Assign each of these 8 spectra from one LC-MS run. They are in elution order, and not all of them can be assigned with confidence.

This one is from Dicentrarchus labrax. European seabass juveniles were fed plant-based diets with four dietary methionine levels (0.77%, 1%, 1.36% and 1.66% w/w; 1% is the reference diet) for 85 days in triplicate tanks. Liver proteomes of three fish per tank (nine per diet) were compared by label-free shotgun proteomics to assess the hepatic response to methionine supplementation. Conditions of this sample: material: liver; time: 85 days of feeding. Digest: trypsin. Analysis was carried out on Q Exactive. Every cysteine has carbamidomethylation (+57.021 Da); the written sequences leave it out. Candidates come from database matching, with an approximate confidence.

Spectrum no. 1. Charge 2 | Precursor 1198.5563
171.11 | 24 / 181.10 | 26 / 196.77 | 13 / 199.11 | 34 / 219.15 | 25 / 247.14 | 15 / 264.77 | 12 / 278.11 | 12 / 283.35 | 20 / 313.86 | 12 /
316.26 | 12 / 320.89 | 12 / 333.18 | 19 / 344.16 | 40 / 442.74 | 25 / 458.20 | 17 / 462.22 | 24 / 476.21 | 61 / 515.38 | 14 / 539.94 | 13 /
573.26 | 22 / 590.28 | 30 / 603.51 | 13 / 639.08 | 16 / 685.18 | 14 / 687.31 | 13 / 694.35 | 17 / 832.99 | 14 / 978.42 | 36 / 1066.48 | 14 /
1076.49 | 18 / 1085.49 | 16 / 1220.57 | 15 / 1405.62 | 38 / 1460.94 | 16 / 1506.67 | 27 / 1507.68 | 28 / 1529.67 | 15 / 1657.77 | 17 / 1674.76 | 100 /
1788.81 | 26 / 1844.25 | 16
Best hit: VFPTYNPATGEQICEVQEADK
P(correct): 0.90
Mods: only the fixed ones
Theoretical neutral mass: 2395.1002 Da
Precursor error: -0.9 ppm
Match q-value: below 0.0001
Peaks accounted for:
171.11 | 24 = internal PT-CO / 181.10 | 26 = internal PT-H2O / 196.77 | 13 = ? / 199.11 | 34 = internal PT / 219.15 | 25 = a2 / 247.14 | 15 = b2 / 264.77 | 12 = ? / 278.11 | 12 = internal YN / 283.35 | 20 = ? / 313.86 | 12 = ? /
316.26 | 12 = ? / 320.89 | 12 = ? / 333.18 | 19 = y3 / 344.16 | 40 = ? / 442.74 | 25 = ? / 458.20 | 17 = ? / 462.22 | 24 = y4 / 476.21 | 61 = internal PTYN / 515.38 | 14 = ? / 539.94 | 13 = ? /
573.26 | 22 = ? / 590.28 | 30 = y5 / 603.51 | 13 = ? / 639.08 | 16 = ? / 685.18 | 14 = ? / 687.31 | 13 = ? / 694.35 | 17 = ? / 832.99 | 14 = ? / 978.42 | 36 = y8 / 1066.48 | 14 = y19-H2O^2+ /
1076.49 | 18 = ? / 1085.49 | 16 = ? / 1220.57 | 15 = ? / 1405.62 | 38 = y12 / 1460.94 | 16 = ? / 1506.67 | 27 = y13 / 1507.68 | 28 = y13 M+1 / 1529.67 | 15 = ? / 1657.77 | 17 = ? / 1674.76 | 100 = y15 /
1788.81 | 26 = y16 / 1844.25 | 16 = ?

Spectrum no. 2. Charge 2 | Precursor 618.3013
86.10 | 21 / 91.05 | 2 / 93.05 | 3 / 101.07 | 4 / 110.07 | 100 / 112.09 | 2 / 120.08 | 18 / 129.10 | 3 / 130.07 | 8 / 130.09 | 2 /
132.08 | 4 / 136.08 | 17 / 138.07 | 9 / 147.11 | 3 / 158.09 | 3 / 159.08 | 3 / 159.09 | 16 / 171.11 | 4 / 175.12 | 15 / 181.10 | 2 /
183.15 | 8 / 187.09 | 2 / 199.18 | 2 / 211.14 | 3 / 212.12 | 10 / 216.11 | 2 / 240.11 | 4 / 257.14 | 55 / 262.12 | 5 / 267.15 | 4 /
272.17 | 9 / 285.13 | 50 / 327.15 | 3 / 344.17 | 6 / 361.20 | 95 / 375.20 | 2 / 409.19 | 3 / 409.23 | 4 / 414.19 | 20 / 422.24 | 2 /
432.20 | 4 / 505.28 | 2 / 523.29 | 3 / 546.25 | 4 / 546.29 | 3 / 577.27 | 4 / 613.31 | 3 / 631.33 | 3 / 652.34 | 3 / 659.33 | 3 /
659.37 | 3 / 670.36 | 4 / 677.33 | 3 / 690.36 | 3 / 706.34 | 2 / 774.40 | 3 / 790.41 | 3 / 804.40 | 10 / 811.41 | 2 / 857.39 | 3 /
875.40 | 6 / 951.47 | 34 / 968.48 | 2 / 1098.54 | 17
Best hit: HFFNITDWR
P(correct): 0.99
Mods: none
Theoretical neutral mass: 1234.5883 Da
Precursor error: -0.2 ppm
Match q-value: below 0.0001
Peaks accounted for:
86.10 | 21 = imm(L/I) / 91.05 | 2 = ? / 93.05 | 3 = ? / 101.07 | 4 = ? / 110.07 | 100 = imm(H) / 112.09 | 2 = imm(R-NH3) / 120.08 | 18 = imm(F) / 129.10 | 3 = ? / 130.07 | 8 = ? / 130.09 | 2 = ? /
132.08 | 4 = ? / 136.08 | 17 = ? / 138.07 | 9 = ? / 147.11 | 3 = ? / 158.09 | 3 = y1-NH3 / 159.08 | 3 = ? / 159.09 | 16 = imm(W) / 171.11 | 4 = ? / 175.12 | 15 = y1 / 181.10 | 2 = ? /
183.15 | 8 = ? / 187.09 | 2 = ? / 199.18 | 2 = ? / 211.14 | 3 = ? / 212.12 | 10 = ? / 216.11 | 2 = ? / 240.11 | 4 = ? / 257.14 | 55 = a2 / 262.12 | 5 = internal FN / 267.15 | 4 = ? /
272.17 | 9 = ? / 285.13 | 50 = b2 / 327.15 | 3 = ? / 344.17 | 6 = y2-NH3 / 361.20 | 95 = y2 / 375.20 | 2 = internal FNI / 409.19 | 3 = internal FFN / 409.23 | 4 = ? / 414.19 | 20 = b3-H2O / 422.24 | 2 = ? /
432.20 | 4 = b3 / 505.28 | 2 = ? / 523.29 | 3 = ? / 546.25 | 4 = b4 / 546.29 | 3 = ? / 577.27 | 4 = y4 / 613.31 | 3 = ? / 631.33 | 3 = a5 / 652.34 | 3 = ? / 659.33 | 3 = b5 /
659.37 | 3 = ? / 670.36 | 4 = ? / 677.33 | 3 = ? / 690.36 | 3 = y5 / 706.34 | 2 = ? / 774.40 | 3 = ? / 790.41 | 3 = ? / 804.40 | 10 = y6 / 811.41 | 2 = ? / 857.39 | 3 = b7-H2O /
875.40 | 6 = b7 / 951.47 | 34 = y7 / 968.48 | 2 = ? / 1098.54 | 17 = y8

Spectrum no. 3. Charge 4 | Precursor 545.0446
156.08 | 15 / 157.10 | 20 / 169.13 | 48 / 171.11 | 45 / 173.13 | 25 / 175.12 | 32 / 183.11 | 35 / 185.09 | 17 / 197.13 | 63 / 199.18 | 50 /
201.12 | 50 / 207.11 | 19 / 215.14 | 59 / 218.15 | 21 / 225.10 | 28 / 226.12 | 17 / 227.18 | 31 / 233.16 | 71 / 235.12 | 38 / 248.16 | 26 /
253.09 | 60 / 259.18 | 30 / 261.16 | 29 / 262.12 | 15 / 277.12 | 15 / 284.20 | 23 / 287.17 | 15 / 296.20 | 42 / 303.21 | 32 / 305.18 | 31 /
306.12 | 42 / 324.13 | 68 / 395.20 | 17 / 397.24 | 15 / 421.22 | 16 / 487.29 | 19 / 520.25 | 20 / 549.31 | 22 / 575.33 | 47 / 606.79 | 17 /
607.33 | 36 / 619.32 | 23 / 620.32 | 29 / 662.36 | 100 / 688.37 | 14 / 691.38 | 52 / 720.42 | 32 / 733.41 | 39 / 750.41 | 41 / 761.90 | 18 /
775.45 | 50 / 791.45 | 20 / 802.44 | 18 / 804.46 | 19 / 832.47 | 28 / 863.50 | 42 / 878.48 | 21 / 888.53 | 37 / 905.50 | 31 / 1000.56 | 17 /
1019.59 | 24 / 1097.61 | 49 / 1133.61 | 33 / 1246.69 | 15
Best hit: VADHPVLSFNPHLNAFLSAK
P(correct): 0.90
Mods: none
Theoretical neutral mass: 2176.1429 Da
Precursor error: +2.9 ppm
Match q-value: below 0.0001
Peaks accounted for:
156.08 | 15 = ? / 157.10 | 20 = ? / 169.13 | 48 = ? / 171.11 | 45 = b2 / 173.13 | 25 = ? / 175.12 | 32 = ? / 183.11 | 35 = ? / 185.09 | 17 = ? / 197.13 | 63 = ? / 199.18 | 50 = ? /
201.12 | 50 = y2-NH3 / 207.11 | 19 = ? / 215.14 | 59 = ? / 218.15 | 21 = y2 / 225.10 | 28 = ? / 226.12 | 17 = ? / 227.18 | 31 = ? / 233.16 | 71 = ? / 235.12 | 38 = ? / 248.16 | 26 = ? /
253.09 | 60 = ? / 259.18 | 30 = ? / 261.16 | 29 = ? / 262.12 | 15 = ? / 277.12 | 15 = ? / 284.20 | 23 = ? / 287.17 | 15 = y3-H2O / 296.20 | 42 = ? / 303.21 | 32 = ? / 305.18 | 31 = y3 /
306.12 | 42 = ? / 324.13 | 68 = ? / 395.20 | 17 = ? / 397.24 | 15 = ? / 421.22 | 16 = ? / 487.29 | 19 = ? / 520.25 | 20 = b5 / 549.31 | 22 = y10^2+ / 575.33 | 47 = ? / 606.79 | 17 = ? /
607.33 | 36 = ? / 619.32 | 23 = b6 / 620.32 | 29 = ? / 662.36 | 100 = ? / 688.37 | 14 = ? / 691.38 | 52 = ? / 720.42 | 32 = ? / 733.41 | 39 = ? / 750.41 | 41 = y7 / 761.90 | 18 = ? /
775.45 | 50 = ? / 791.45 | 20 = ? / 802.44 | 18 = ? / 804.46 | 19 = ? / 832.47 | 28 = ? / 863.50 | 42 = y8 / 878.48 | 21 = ? / 888.53 | 37 = ? / 905.50 | 31 = ? / 1000.56 | 17 = y9 /
1019.59 | 24 = ? / 1097.61 | 49 = y10 / 1133.61 | 33 = ? / 1246.69 | 15 = ?

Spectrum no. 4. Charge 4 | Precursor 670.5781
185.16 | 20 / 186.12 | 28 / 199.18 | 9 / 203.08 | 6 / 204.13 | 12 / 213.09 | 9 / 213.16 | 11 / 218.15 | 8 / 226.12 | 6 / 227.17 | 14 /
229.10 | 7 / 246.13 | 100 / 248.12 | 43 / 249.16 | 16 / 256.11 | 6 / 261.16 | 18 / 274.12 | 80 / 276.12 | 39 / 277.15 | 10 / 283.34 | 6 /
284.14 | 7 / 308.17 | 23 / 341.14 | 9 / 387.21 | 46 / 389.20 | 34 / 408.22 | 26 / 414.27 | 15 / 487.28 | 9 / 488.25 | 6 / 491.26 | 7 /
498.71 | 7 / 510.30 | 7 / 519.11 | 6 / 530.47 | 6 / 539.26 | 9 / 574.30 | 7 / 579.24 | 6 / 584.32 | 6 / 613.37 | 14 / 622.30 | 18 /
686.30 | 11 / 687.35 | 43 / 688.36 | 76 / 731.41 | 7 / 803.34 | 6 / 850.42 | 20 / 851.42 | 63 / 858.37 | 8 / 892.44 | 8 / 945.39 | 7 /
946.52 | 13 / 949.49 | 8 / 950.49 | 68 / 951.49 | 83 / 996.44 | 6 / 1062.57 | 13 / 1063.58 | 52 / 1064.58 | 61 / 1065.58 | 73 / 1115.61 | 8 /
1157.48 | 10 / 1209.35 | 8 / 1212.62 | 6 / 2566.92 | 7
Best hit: AMGKPVQYIAVHINPDQMM(+15.99)MFGGK
P(correct): 0.80
Also possible: AMGKPVQYIAVHINPDQM(+15.99)MMFGGK (0.05)
The peaks do not settle the modification site.
Peaks accounted for for the leading candidate:
185.16 | 20 = ? / 186.12 | 28 = y2-H2O / 199.18 | 9 = ? / 203.08 | 6 = b2 / 204.13 | 12 = y2 / 213.09 | 9 = ? / 213.16 | 11 = ? / 218.15 | 8 = ? / 226.12 | 6 = ? / 227.17 | 14 = ? /
229.10 | 7 = ? / 246.13 | 100 = ? / 248.12 | 43 = ? / 249.16 | 16 = ? / 256.11 | 6 = ? / 261.16 | 18 = y3 / 274.12 | 80 = ? / 276.12 | 39 = ? / 277.15 | 10 = ? / 283.34 | 6 = ? /
284.14 | 7 = ? / 308.17 | 23 = ? / 341.14 | 9 = ? / 387.21 | 46 = ? / 389.20 | 34 = ? / 408.22 | 26 = y4 / 414.27 | 15 = ? / 487.28 | 9 = ? / 488.25 | 6 = ? / 491.26 | 7 = ? /
498.71 | 7 = ? / 510.30 | 7 = ? / 519.11 | 6 = ? / 530.47 | 6 = ? / 539.26 | 9 = y5 / 574.30 | 7 = ? / 579.24 | 6 = y10^2+ / 584.32 | 6 = b6 / 613.37 | 14 = ? / 622.30 | 18 = y6-CH4SO /
686.30 | 11 = y6 / 687.35 | 43 = ? / 688.36 | 76 = ? / 731.41 | 7 = ? / 803.34 | 6 = ? / 850.42 | 20 = ? / 851.42 | 63 = ? / 858.37 | 8 = ? / 892.44 | 8 = ? / 945.39 | 7 = y8 /
946.52 | 13 = ? / 949.49 | 8 = ? / 950.49 | 68 = ? / 951.49 | 83 = ? / 996.44 | 6 = ? / 1062.57 | 13 = ? / 1063.58 | 52 = ? / 1064.58 | 61 = ? / 1065.58 | 73 = ? / 1115.61 | 8 = ? /
1157.48 | 10 = y10 / 1209.35 | 8 = ? / 1212.62 | 6 = ? / 2566.92 | 7 = ?

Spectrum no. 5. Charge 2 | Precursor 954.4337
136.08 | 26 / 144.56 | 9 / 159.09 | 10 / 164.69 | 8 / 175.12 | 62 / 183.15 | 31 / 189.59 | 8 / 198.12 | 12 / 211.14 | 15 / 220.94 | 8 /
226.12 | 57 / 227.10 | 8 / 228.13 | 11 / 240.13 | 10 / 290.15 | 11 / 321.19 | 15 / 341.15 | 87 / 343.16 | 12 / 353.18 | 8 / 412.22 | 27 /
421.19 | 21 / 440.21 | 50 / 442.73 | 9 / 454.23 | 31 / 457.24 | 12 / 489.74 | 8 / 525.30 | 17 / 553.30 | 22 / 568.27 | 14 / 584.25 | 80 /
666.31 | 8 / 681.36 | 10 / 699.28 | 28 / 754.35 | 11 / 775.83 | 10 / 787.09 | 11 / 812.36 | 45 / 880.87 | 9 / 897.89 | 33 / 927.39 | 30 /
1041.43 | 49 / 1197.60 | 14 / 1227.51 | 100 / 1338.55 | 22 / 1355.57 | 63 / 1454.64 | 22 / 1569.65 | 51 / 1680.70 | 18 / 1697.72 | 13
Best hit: IPQDVQWNDIDYMDR
P(correct): 0.99
Mods: none
Theoretical neutral mass: 1906.8520 Da
Precursor error: +0.5 ppm
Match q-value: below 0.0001
Peaks accounted for:
136.08 | 26 = imm(Y) / 144.56 | 9 = ? / 159.09 | 10 = imm(W) / 164.69 | 8 = ? / 175.12 | 62 = y1 / 183.15 | 31 = a2 / 189.59 | 8 = ? / 198.12 | 12 = internal PQ-CO / 211.14 | 15 = b2 / 220.94 | 8 = ? /
226.12 | 57 = internal PQ / 227.10 | 8 = ? / 228.13 | 11 = internal VQ / 240.13 | 10 = ? / 290.15 | 11 = y2 / 321.19 | 15 = b3-H2O / 341.15 | 87 = internal PQD / 343.16 | 12 = internal QDV / 353.18 | 8 = ? / 412.22 | 27 = ? /
421.19 | 21 = y3 / 440.21 | 50 = internal PQDV / 442.73 | 9 = ? / 454.23 | 31 = b4 / 457.24 | 12 = ? / 489.74 | 8 = ? / 525.30 | 17 = a5 / 553.30 | 22 = b5 / 568.27 | 14 = internal PQDVQ / 584.25 | 80 = y4 /
666.31 | 8 = ? / 681.36 | 10 = b6 / 699.28 | 28 = y5 / 754.35 | 11 = internal PQDVQW / 775.83 | 10 = ? / 787.09 | 11 = ? / 812.36 | 45 = y6 / 880.87 | 9 = ? / 897.89 | 33 = y14^2+ / 927.39 | 30 = y7 /
1041.43 | 49 = y8 / 1197.60 | 14 = ? / 1227.51 | 100 = y9 / 1338.55 | 22 = y10-NH3 / 1355.57 | 63 = y10 / 1454.64 | 22 = y11 / 1569.65 | 51 = y12 / 1680.70 | 18 = y13-NH3 / 1697.72 | 13 = y13

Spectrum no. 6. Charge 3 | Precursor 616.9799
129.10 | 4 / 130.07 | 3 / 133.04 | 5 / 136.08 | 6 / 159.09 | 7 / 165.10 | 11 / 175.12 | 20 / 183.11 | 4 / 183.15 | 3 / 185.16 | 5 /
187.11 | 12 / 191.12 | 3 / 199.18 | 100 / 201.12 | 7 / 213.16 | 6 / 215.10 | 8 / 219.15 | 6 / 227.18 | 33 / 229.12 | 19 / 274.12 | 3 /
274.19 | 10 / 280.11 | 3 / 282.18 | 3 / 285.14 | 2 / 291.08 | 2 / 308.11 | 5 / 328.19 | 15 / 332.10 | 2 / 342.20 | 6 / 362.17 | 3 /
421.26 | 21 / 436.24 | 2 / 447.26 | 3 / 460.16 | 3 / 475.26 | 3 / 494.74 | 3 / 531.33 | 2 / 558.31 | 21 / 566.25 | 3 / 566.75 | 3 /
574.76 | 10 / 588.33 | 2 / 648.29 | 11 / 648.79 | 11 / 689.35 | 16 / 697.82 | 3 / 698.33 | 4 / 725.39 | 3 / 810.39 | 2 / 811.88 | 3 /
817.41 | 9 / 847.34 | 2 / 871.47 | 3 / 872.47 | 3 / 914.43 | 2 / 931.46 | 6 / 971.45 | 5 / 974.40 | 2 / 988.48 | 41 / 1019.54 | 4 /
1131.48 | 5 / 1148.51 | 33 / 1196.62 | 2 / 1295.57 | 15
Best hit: LILDVFCGNQMHFVR
P(correct): 0.99
Mods: only the fixed ones
Theoretical neutral mass: 1847.9175 Da
Precursor error: +0.2 ppm
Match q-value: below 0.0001
Peaks accounted for:
129.10 | 4 = ? / 130.07 | 3 = ? / 133.04 | 5 = imm(C(cam)) / 136.08 | 6 = ? / 159.09 | 7 = ? / 165.10 | 11 = ? / 175.12 | 20 = y1 / 183.11 | 4 = ? / 183.15 | 3 = ? / 185.16 | 5 = ? /
187.11 | 12 = internal DV-CO / 191.12 | 3 = ? / 199.18 | 100 = a2 / 201.12 | 7 = internal LD-CO / 213.16 | 6 = ? / 215.10 | 8 = internal DV / 219.15 | 6 = ? / 227.18 | 33 = b2 / 229.12 | 19 = internal LD / 274.12 | 3 = ? /
274.19 | 10 = y2 / 280.11 | 3 = internal FC-CO / 282.18 | 3 = ? / 285.14 | 2 = internal HF / 291.08 | 2 = ? / 308.11 | 5 = internal FC / 328.19 | 15 = internal LDV / 332.10 | 2 = internal CGN / 342.20 | 6 = internal ILD / 362.17 | 3 = internal DVF /
421.26 | 21 = y3 / 436.24 | 2 = ? / 447.26 | 3 = ? / 460.16 | 3 = internal CGNQ / 475.26 | 3 = internal LDVF / 494.74 | 3 = y8^2+ / 531.33 | 2 = ? / 558.31 | 21 = y4 / 566.25 | 3 = y9-NH3^2+ / 566.75 | 3 = y9-NH3^2+ M+1 /
574.76 | 10 = y9^2+ / 588.33 | 2 = ? / 648.29 | 11 = y10^2+ / 648.79 | 11 = y10^2+ M+1 / 689.35 | 16 = y5 / 697.82 | 3 = y11^2+ / 698.33 | 4 = y11^2+ M+1 / 725.39 | 3 = ? / 810.39 | 2 = ? / 811.88 | 3 = y13^2+ /
817.41 | 9 = y6 / 847.34 | 2 = ? / 871.47 | 3 = ? / 872.47 | 3 = ? / 914.43 | 2 = y7-NH3 / 931.46 | 6 = y7 / 971.45 | 5 = y8-NH3 / 974.40 | 2 = ? / 988.48 | 41 = y8 / 1019.54 | 4 = ? /
1131.48 | 5 = y9-NH3 / 1148.51 | 33 = y9 / 1196.62 | 2 = ? / 1295.57 | 15 = y10

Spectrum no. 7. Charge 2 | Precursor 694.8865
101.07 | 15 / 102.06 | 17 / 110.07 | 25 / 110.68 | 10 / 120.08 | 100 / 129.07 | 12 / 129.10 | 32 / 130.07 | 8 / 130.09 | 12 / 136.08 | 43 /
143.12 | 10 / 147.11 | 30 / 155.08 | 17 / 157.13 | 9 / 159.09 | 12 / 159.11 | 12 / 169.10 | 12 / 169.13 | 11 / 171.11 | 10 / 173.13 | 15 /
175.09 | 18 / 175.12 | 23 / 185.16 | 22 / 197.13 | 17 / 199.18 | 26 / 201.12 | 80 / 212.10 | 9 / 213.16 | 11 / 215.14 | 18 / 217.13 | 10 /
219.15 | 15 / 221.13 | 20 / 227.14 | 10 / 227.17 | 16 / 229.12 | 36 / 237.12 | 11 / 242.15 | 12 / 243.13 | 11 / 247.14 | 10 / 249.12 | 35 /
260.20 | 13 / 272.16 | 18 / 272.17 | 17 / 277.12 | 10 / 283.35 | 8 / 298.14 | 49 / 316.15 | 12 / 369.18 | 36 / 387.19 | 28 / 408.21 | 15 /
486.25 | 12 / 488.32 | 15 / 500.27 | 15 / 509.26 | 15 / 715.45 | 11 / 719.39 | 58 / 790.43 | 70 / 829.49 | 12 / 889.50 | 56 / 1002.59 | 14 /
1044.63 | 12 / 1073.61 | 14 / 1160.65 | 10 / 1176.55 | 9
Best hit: DLSALVAPLTSSSK
P(correct): 0.99
Mods: none
Theoretical neutral mass: 1387.7559 Da
Precursor error: +1.9 ppm
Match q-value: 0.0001
Peaks accounted for:
101.07 | 15 = ? / 102.06 | 17 = ? / 110.07 | 25 = ? / 110.68 | 10 = ? / 120.08 | 100 = ? / 129.07 | 12 = ? / 129.10 | 32 = y1-H2O / 130.07 | 8 = ? / 130.09 | 12 = y1-NH3 / 136.08 | 43 = ? /
143.12 | 10 = internal VA-CO / 147.11 | 30 = y1 / 155.08 | 17 = ? / 157.13 | 9 = ? / 159.09 | 12 = ? / 159.11 | 12 = ? / 169.10 | 12 = internal AP / 169.13 | 11 = ? / 171.11 | 10 = internal VA / 173.13 | 15 = ? /
175.09 | 18 = ? / 175.12 | 23 = ? / 185.16 | 22 = internal LV-CO / 197.13 | 17 = internal LT-H2O / 199.18 | 26 = ? / 201.12 | 80 = a2 / 212.10 | 9 = ? / 213.16 | 11 = internal LV / 215.14 | 18 = internal LT / 217.13 | 10 = ? /
219.15 | 15 = ? / 221.13 | 20 = ? / 227.14 | 10 = ? / 227.17 | 16 = ? / 229.12 | 36 = b2 / 237.12 | 11 = ? / 242.15 | 12 = ? / 243.13 | 11 = ? / 247.14 | 10 = ? / 249.12 | 35 = ? /
260.20 | 13 = ? / 272.16 | 18 = internal LSA / 272.17 | 17 = ? / 277.12 | 10 = ? / 283.35 | 8 = ? / 298.14 | 49 = b3-H2O / 316.15 | 12 = b3 / 369.18 | 36 = b4-H2O / 387.19 | 28 = b4 / 408.21 | 15 = y4 /
486.25 | 12 = internal PLTSS / 488.32 | 15 = ? / 500.27 | 15 = b5 / 509.26 | 15 = y5 / 715.45 | 11 = ? / 719.39 | 58 = y7 / 790.43 | 70 = y8 / 829.49 | 12 = ? / 889.50 | 56 = y9 / 1002.59 | 14 = y10 /
1044.63 | 12 = ? / 1073.61 | 14 = y11 / 1160.65 | 10 = y12 / 1176.55 | 9 = ?

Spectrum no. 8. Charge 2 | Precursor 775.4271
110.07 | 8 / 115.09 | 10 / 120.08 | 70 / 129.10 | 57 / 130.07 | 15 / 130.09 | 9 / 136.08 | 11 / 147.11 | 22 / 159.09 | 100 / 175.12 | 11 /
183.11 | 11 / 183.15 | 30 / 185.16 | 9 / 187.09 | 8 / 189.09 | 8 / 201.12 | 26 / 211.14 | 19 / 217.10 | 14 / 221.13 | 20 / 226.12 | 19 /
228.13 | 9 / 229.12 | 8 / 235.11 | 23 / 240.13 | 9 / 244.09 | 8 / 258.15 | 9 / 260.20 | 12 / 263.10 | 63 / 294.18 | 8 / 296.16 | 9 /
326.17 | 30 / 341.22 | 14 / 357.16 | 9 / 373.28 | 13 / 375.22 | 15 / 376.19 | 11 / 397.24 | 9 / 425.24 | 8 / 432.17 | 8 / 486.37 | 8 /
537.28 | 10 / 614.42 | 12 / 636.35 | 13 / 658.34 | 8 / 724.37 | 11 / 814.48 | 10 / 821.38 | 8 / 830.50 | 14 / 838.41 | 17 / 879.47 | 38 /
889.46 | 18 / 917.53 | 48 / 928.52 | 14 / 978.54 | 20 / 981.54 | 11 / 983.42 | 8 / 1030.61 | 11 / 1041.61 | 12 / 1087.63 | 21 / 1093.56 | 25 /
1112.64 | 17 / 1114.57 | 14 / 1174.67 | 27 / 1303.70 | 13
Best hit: FDLSGLSTDQILLK
P(correct): 0.99
Mods: none
Theoretical neutral mass: 1548.8399 Da
Precursor error: -0.2 ppm
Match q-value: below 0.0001
Peaks accounted for:
110.07 | 8 = ? / 115.09 | 10 = ? / 120.08 | 70 = imm(F) / 129.10 | 57 = y1-H2O / 130.07 | 15 = ? / 130.09 | 9 = y1-NH3 / 136.08 | 11 = ? / 147.11 | 22 = y1 / 159.09 | 100 = ? / 175.12 | 11 = ? /
183.11 | 11 = ? / 183.15 | 30 = ? / 185.16 | 9 = ? / 187.09 | 8 = ? / 189.09 | 8 = ? / 201.12 | 26 = ? / 211.14 | 19 = ? / 217.10 | 14 = ? / 221.13 | 20 = ? / 226.12 | 19 = ? /
228.13 | 9 = ? / 229.12 | 8 = ? / 235.11 | 23 = a2 / 240.13 | 9 = internal LSG-H2O / 244.09 | 8 = ? / 258.15 | 9 = internal LSG / 260.20 | 12 = y2 / 263.10 | 63 = b2 / 294.18 | 8 = ? / 296.16 | 9 = ? /
326.17 | 30 = ? / 341.22 | 14 = ? / 357.16 | 9 = ? / 373.28 | 13 = y3 / 375.22 | 15 = ? / 376.19 | 11 = b3 / 397.24 | 9 = ? / 425.24 | 8 = ? / 432.17 | 8 = internal STDQ / 486.37 | 8 = y4 /
537.28 | 10 = ? / 614.42 | 12 = y5 / 636.35 | 13 = ? / 658.34 | 8 = ? / 724.37 | 11 = ? / 814.48 | 10 = ? / 821.38 | 8 = ? / 830.50 | 14 = y7 / 838.41 | 17 = ? / 879.47 | 38 = ? /
889.46 | 18 = ? / 917.53 | 48 = y8 / 928.52 | 14 = ? / 978.54 | 20 = ? / 981.54 | 11 = ? / 983.42 | 8 = ? / 1030.61 | 11 = y9 / 1041.61 | 12 = ? / 1087.63 | 21 = y10 / 1093.56 | 25 = ? /
1112.64 | 17 = ? / 1114.57 | 14 = ? / 1174.67 | 27 = y11 / 1303.70 | 13 = ?